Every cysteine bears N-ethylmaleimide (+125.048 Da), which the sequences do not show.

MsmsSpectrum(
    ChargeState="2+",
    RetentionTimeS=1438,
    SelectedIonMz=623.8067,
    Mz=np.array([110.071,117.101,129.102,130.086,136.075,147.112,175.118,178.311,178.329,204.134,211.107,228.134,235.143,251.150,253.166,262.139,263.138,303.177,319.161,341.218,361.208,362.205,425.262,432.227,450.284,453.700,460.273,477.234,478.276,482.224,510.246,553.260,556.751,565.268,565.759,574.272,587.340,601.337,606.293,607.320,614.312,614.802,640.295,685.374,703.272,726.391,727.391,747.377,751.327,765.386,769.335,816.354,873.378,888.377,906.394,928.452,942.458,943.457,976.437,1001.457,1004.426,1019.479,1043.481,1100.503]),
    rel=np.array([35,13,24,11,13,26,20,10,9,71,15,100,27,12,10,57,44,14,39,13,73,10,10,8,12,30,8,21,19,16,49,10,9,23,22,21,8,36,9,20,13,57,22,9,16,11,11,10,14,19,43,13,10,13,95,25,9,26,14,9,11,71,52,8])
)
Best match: VQIHESAYDGK (prob. 99%)
Molecular formula: C54H83N15O19
Mass error: -0.1 ppm
Share of listed intensity explained: 65%
Bond coverage: 10 of 10
Neutral mass: 1245.599 Da
Labelled peaks: 147.112 = y_1; 204.134 = y_2; 319.161 = y_3; 482.224 = y_4; 553.260 = y_5; 640.295 = y_6; 769.335 = y_7; 906.394 = y_8; 453.700 = y_8++; 1019.479 = y_9; 510.246 = y_9++; 574.272 = y_10++; 228.134 = b_2; 341.218 = b_3; 478.276 = b_4; 607.320 = b_5; 765.386 = b_7; 928.452 = b_8; 1043.481 = b_9; 1100.503 = b_10; 129.102 = y_1-H2O; 130.086 = y_1-NH3; 751.327 = y_7-H2O; 888.377 = y_8-H2O; 565.268 = y_10-H2O++; 565.759 = y_10-NH3++; 211.107 = b_2-NH3; 747.377 = b_7-H2O; 450.284 = a_4; 614.802 = p-H2O++; 251.150 = int IH; 110.071 = immonium H; 136.075 = immonium Y

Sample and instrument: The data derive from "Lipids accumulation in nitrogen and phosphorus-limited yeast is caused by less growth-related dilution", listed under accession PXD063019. Species in the dataset: Yarrowia lipolytica and Rhodotorula toruloides. Conditions of this sample: strain: IFO0880; material: cells; method: label-free data-dependent acquisition, Orbitrap Fusion Lumos. The digest was prepared with trypsin. Fragmentation method: HCD.